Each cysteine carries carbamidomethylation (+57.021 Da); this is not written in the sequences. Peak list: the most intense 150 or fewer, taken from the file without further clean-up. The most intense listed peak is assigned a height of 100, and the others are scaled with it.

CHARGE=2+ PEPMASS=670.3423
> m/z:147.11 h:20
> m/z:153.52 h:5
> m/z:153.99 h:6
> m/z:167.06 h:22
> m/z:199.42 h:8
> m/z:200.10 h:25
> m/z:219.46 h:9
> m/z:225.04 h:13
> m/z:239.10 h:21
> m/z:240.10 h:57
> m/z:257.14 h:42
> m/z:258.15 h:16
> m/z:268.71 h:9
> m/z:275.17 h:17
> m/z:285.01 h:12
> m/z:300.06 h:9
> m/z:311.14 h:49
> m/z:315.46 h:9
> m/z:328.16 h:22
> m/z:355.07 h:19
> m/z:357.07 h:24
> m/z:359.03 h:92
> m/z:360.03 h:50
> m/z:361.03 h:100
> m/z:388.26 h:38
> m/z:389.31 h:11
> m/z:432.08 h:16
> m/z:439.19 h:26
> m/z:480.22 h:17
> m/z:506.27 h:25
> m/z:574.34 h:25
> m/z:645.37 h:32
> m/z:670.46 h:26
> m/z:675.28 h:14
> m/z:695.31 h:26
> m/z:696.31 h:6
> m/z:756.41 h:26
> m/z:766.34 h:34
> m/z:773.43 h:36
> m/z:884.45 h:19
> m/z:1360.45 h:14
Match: [Gln->pyro-Glu]-QQAQQQAWLQK
Match confidence: almost certain, 99%
PTMs: cyclisation to pyroglutamate on the N-terminus | Explained intensity: 42% | Precursor neutral mass: 1338.670 Da
Annotation: y1 147.11 | internal QA 200.10 | b2 240.10 | y2-NH3 258.15 | y2 275.17 | b3 311.14 | internal QAQ 328.16 | y3 388.26 | b4 439.19 | y4 574.34 | y5 645.37 | b6 695.31 | b7 766.34 | y6 773.43 | y7-NH3 884.45

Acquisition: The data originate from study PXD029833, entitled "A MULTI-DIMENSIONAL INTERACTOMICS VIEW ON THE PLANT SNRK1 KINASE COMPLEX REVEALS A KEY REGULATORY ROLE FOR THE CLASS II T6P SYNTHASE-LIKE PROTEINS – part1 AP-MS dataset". The specimen is from Arabidopsis thaliana. Digestion was done with trypsin.